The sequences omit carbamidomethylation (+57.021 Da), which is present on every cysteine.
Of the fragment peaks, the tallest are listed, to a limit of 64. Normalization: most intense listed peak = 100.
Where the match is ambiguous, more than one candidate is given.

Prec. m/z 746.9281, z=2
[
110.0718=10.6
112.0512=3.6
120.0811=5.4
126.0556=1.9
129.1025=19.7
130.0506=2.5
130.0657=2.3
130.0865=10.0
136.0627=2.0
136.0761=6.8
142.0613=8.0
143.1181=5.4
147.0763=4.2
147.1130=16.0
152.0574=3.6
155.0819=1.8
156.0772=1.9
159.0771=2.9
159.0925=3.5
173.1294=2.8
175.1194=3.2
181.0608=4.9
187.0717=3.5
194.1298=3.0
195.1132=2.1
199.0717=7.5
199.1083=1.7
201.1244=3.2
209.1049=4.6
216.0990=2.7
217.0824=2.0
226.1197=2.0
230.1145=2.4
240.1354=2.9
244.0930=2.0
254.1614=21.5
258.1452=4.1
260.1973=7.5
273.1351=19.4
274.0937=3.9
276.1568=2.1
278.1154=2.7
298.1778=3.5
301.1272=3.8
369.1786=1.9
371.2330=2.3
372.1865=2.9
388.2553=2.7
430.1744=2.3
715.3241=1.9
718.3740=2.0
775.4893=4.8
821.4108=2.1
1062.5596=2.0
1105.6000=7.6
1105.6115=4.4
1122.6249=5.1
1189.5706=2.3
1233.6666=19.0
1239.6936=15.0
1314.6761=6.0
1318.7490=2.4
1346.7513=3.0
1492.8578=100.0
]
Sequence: PRPPTLLSQDQIK 0.80; or other 0.20
Ions assigned: {"y1-H2O": 129.1025, "y1-NH3": 130.0865, "y1": 147.1130, "b2": 254.1614, "y2": 260.1973, "y3-NH3": 371.2330, "y3": 388.2553, "y6": 718.3740, "b7": 775.4893, "b10": 1105.6000, "b11": 1233.6666, "y11": 1239.6936, "a12": 1318.7490, "b12": 1346.7513, "prec": 1492.8578}

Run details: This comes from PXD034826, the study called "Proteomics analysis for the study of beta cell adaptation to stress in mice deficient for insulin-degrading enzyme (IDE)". Taxon: Mus musculus. Sample conditions: strain: NOD; material: pancreatic islets. The digest was prepared with trypsin. The mass spectrometer was timsTOF. The software merged each recognised isotope cluster into one peak at charge 1.